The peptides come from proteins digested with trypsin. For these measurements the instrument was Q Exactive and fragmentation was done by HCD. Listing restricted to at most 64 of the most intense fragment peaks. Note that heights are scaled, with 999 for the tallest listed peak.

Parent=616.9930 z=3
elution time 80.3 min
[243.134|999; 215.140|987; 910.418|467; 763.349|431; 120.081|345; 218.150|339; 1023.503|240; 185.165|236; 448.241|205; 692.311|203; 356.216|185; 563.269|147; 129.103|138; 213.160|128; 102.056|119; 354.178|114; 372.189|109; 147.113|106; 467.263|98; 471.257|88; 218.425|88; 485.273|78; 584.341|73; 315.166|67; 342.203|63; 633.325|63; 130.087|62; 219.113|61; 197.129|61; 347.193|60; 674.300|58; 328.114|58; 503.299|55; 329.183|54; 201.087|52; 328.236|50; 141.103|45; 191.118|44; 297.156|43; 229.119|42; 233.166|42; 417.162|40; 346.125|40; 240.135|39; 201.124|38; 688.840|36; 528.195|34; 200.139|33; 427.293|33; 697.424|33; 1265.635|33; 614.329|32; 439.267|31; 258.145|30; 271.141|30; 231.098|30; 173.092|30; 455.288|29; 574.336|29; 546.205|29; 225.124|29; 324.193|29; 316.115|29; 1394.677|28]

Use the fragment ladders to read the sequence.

The 3+ precursor ion, m/z 616.9930, has neutral mass 1847.957 Da.

The y series goes from the C-terminus, and its starting value is water plus a proton (19.018):
y1 147.113: +128.095 = K
y2 218.150: +71.037 = A
y3 347.193: +129.043 = E
y4 448.241: +101.048 = T
y5 563.269: +115.028 = D
y6 692.311: +129.042 = E
y7 763.349: +71.038 = A
y8 910.418: +147.069 = F
y9 1023.503: +113.085 = L/I
y? 1265.635: +242.132 = perhaps E + L/I, or K + N (order unknown)
y? 1394.677: +129.042 = E
Intact peptide (MH+) less the final y ion: 454.29 = a gap of unknown composition

b ladder (N-terminus first), start = proton (1.007):
b2 243.134: +242.127 = perhaps E + L/I, or K + N (order unknown)
b3 356.216: +113.082 = L/I
b4 455.288: +99.072 = V

What the steps support is [242.127 Da]LVE[242.132 Da]LFAEDTEAK; they leave the rest open. Each L may be isoleucine.

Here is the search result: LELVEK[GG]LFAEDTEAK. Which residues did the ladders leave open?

242.127: LE, 242.127 by calculation
242.132: K[GG], 242.138 by calculation
The whole peptide comes to 1847.952 Da, against 1847.957 measured.

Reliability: confident
Fragment assignments:
147.113  y1
218.150  y2
347.193  y3
448.241  y4
563.269  y5
692.311  y6
763.349  y7
910.418  y8
1023.503  y9
1265.635  y10
633.325  y10 2+
1394.677  y11
243.134  b2
356.216  b3
455.288  b4
129.103  y1-H2O
130.087  y1-NH3
200.139  y2-H2O
201.124  y2-NH3
329.183  y3-H2O
674.300  y6-H2O
688.840  y11-H2O 2+
225.124  b2-H2O
215.140  a2
427.293  a4
173.092  internal AE-CO
185.165  internal LV-CO
191.118  internal FA-CO
201.087  internal AE
213.160  internal LV
219.113  internal FA
229.119  internal VE
231.098  internal TE
316.115  internal AED
324.193  internal ELV-H2O
328.114  internal EDT-H2O
342.203  internal ELV
346.125  internal EDT
354.178  internal EK[GG]-H2O
372.189  internal EK[GG]
417.162  internal AEDT
467.263  internal EK[GG]L-H2O
471.257  internal VEK[GG]
485.273  internal EK[GG]L
503.299  internal K[GG]LF
574.336  internal K[GG]LFA
584.341  internal LVEK[GG]
102.056  Imm-E
120.081  Imm-F